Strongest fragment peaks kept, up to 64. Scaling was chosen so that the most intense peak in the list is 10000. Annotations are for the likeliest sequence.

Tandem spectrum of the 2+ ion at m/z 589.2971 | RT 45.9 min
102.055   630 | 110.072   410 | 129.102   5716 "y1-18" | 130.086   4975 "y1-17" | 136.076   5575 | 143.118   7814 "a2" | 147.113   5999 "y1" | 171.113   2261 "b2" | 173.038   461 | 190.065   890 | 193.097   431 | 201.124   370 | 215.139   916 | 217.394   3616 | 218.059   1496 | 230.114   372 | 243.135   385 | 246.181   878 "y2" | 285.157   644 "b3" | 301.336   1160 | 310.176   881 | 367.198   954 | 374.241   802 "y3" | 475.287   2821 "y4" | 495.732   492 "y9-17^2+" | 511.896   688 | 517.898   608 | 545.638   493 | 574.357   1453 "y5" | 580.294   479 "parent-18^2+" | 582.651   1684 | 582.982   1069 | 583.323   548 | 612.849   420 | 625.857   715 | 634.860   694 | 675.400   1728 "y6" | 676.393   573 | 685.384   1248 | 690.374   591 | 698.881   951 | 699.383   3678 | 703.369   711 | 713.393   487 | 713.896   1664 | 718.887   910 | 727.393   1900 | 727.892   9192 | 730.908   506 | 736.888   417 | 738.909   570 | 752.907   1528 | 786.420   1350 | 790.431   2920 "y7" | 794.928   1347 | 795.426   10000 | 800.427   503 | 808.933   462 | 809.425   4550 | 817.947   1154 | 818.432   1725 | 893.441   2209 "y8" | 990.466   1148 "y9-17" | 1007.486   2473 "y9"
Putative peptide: GLNCDTVTQVK, 99%
Modified residues: none | Chemical formula: C48H84N14O18S | Calculated mass: 1176.5809 Da | Mass error: -1.0 ppm | Explained intensity: 39% | Backbone bonds with an ion: 9 of 10 | Species: Mus musculus | Precursor neutral mass: 1176.580 Da

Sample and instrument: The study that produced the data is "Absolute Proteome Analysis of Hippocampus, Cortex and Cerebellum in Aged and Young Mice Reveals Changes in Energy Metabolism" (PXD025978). Sample origin: Mus musculus. The sample: strain: C57BL/10J; extract: SDS lysate, MED FASP LysC and trypsin digest. Digestion of the proteins employed trypsin. Which instrument and fragmentation? Q Exactive HF and HCD.